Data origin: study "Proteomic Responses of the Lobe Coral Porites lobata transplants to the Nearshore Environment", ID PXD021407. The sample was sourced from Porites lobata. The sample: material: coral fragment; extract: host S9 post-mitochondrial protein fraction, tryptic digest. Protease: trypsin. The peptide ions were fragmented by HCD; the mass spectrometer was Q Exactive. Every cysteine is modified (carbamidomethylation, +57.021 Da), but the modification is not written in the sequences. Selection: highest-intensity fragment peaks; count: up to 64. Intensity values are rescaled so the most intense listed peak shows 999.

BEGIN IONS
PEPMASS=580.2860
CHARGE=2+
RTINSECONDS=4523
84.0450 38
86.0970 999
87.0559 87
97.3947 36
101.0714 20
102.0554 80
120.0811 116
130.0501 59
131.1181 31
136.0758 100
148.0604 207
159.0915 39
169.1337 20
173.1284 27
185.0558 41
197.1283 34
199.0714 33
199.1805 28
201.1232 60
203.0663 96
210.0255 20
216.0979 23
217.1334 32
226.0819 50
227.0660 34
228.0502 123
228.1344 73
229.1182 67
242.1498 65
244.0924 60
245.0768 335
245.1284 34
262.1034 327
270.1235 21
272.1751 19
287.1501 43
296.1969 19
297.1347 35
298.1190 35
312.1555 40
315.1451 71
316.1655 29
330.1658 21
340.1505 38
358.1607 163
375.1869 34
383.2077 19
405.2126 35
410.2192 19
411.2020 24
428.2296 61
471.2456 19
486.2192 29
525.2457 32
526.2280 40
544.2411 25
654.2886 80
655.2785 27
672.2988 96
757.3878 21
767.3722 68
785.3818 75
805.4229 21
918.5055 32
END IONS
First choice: QWIDEIINE
Probability: 99%
Could also be: none
PTMs: none
Calculated monoisotopic mass: 1158.5557 Da
Mass error: +1.5 ppm
Bond coverage: 6 of 8
Organism: Porites lobata
Observed mass: 1158.557 Da
Fragment ions: 84.05 (imm. E-H2O); 86.10 (imm. L/I); 87.06 (imm. N); 101.07 (a1); 102.06 (imm. E); 130.05 (y1-H2O); 148.06 (y1); 159.09 (imm. W); 201.12 (ID-CO internal); 228.13 (IN internal); 229.12 (ID internal); 244.09 (y2-H2O); 245.08 (y2-NH3); 262.10 (y2); 287.15 (a2); 297.13 (b2-H2O); 298.12 (b2-NH3); 315.15 (b2); 358.16 (y3-NH3); 375.19 (y3); 410.22 (b3-H2O); 411.20 (b3-NH3); 428.23 (b3); 471.25 (y4-NH3); 525.25 (b4-H2O); 526.23 (b4-NH3); 544.24 (WIDE internal); 654.29 (b5-H2O); 655.28 (b5-NH3); 672.30 (b5); 757.39 (a6); 767.37 (b6-H2O); 785.38 (b6)